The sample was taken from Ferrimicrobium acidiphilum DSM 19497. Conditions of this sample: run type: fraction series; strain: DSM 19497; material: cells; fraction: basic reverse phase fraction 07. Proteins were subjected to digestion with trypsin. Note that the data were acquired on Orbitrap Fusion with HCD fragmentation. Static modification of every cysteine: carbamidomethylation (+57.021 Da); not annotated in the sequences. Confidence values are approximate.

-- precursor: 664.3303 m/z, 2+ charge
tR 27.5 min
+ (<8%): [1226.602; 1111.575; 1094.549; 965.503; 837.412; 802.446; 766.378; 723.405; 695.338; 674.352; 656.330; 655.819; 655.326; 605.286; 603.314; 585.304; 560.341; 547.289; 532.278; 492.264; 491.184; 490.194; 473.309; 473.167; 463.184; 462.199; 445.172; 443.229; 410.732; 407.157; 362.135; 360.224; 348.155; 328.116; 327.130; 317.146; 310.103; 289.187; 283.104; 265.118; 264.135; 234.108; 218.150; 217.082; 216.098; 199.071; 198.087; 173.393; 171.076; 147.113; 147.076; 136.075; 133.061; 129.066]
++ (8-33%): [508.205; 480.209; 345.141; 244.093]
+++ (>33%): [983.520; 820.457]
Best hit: TN(deam)QYPYSIAAAK
Match confidence: 0.75
Runners-up: TNQ(deam)YPYSIAAAK 0.25
Source protein: Bacterial extracellular solute-binding protein (FEAC_09250, A0A0D8FVB3) | Protein positions: 400-411 | Species: Ferrimicrobium acidiphilum | Measured neutral mass: 1326.646 Da
Ion assignments under the best match:
136.075	Y immonium
147.113	y1+
199.071	b2-H2O+
216.098	int N(deam)Q-CO
217.082	b2+
218.150	y2+
244.093	int N(deam)Q
289.187	y3+
317.146	a3+
327.130	b3-H2O+
328.116	b3-NH3+
345.141	b3+
348.155	int PYS
360.224	y4+
407.157	int N(deam)QY
410.732	y8++
473.309	y5+
480.209	a4+
490.194	b4-H2O+
492.264	y9++
508.205	b4+
532.278	int PYSIA
547.289	y10-H2O++
560.341	y6+
603.314	int PYSIAA
655.326	parent-H2O++
655.819	parent-NH3++
723.405	y7+
802.446	y8-H2O+
820.457	y8+
965.503	y9-H2O+
983.520	y9+
1094.549	y10-NH3+
1111.575	y10+
1226.602	y11+